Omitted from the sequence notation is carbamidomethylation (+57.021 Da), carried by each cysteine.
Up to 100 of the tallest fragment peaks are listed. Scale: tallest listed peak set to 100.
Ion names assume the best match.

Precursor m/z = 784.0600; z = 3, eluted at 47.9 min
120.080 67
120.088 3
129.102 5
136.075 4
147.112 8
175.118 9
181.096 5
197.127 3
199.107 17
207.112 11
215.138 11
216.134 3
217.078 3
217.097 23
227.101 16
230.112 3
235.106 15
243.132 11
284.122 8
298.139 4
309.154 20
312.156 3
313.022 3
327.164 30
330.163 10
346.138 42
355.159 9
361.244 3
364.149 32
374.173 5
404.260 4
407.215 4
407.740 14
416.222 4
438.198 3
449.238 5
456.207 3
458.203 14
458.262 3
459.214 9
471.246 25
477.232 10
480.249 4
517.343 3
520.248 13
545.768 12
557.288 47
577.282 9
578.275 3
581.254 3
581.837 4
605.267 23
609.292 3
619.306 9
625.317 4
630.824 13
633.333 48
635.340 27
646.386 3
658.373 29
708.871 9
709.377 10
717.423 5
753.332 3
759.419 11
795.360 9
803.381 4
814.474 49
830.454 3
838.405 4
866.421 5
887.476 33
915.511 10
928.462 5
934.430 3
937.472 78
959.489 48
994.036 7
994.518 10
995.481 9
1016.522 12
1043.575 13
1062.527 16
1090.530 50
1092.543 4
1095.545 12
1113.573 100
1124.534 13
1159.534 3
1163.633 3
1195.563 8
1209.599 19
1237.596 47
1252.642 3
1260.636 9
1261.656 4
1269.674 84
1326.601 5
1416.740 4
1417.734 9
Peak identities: imm(F) = 120.080; y_1-H2O = 129.102; y_1 = 147.112; internal-PT-H2O = 181.096; internal-IT-H2O = 197.127; internal-PT = 199.107; internal-FS-CO = 207.112; internal-IT = 215.138; internal-FS-H2O = 217.097; internal-PE = 227.101; internal-TQ = 230.112; internal-FS = 235.106; internal-EL = 243.132; internal-PEG = 284.122; internal-PAE = 298.139; internal-PTQ-H2O = 309.154; internal-SEL-H2O = 312.156; internal-PTQ = 327.164; internal-SEL = 330.163; internal-FSE-H2O = 346.138; internal-PEGA = 355.159; y_3 = 361.244; internal-FSE = 364.149; b_7-H2O 2+ = 407.215; b_7 2+ = 416.222; internal-PEGAT = 456.207; internal-PTQM = 458.203; b_8-H2O 2+ = 471.246; internal-FSEL = 477.232; b_8 2+ = 480.249; b_4 = 520.248; b_9 2+ = 545.768; y_11 2+ = 557.288; b_10 2+ = 619.306; y_12 2+ = 630.824; b_5 = 633.333; y_6 = 658.373; y_7 = 759.419; y_8 = 830.454; y_9 = 887.476; b_8 = 959.489; y_10 = 1016.522; b_9 = 1090.530; y_11 = 1113.573; a_10 = 1209.599; b_10 = 1237.596; y_12 = 1260.636
Call: RFSELPTQMFPEGATPAEITK (confidence 0.99)
Chemical formula: C105H164N26O33S
Calculated monoisotopic mass: 2349.1675 Da
Bond coverage: 13 of 20
From protein: Protein AAR2 homolog (AAR2, Q9Y312)
Position in protein: 207-227
Organism: Homo sapiens
Observed mass: 2349.158 Da
Order not shown by the fragments: R1-E4, P6-T7, P16-E18, I19-T20

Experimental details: The biological material was derived from Homo sapiens. Fragmentation used: HCD.